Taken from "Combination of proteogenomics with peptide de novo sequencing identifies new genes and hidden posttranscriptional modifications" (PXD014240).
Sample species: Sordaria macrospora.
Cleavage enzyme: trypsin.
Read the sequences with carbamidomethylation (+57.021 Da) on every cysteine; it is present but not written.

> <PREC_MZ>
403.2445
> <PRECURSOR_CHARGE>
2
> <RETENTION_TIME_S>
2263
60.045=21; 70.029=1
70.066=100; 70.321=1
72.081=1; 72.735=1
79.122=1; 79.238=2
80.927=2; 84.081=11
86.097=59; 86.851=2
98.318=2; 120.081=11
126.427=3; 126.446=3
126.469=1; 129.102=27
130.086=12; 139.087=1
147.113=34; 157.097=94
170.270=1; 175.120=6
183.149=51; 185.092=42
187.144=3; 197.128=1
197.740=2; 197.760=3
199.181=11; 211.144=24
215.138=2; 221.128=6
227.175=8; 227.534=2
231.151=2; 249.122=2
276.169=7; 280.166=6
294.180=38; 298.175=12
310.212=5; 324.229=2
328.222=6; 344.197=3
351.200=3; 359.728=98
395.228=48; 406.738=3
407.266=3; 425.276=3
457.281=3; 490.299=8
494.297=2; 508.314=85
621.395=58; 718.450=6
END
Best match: SPIITFK [0.99]
Mods: none; Molecular formula: C39H64N8O10; Monoisotopic mass: 804.4745 Da; Explained intensity: 95%; Backbone bonds with an ion: 6 of 6; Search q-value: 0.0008; Species: Sordaria macrospora; Measured neutral mass: 804.474 Da
Identified fragments: 60.045: a1, 70.066: imm P, 84.081: imm K-NH3, 86.097: imm L/I, 120.081: imm F, 129.102: y1-H2O, 130.086: y1-NH3, 147.113: y1, 157.097: a2, 183.149: PI-CO internal, 185.092: b2, 187.144: IT-CO internal, 197.128: IT-H2O internal, 199.181: II-CO internal, 211.144: PI internal, 215.138: IT internal, 221.128: TF-CO internal, 227.175: II internal, 249.122: TF internal, 276.169: y2-H2O, 280.166: b3-H2O, 294.180: y2, 298.175: b3, 310.212: IIT-H2O internal, 324.229: PII internal, 328.222: IIT internal, 359.728: y6++, 395.228: y3, 425.276: PIIT internal, 490.299: y4-H2O, 494.297: b5-H2O, 508.314: y4, 621.395: y5, 718.450: y6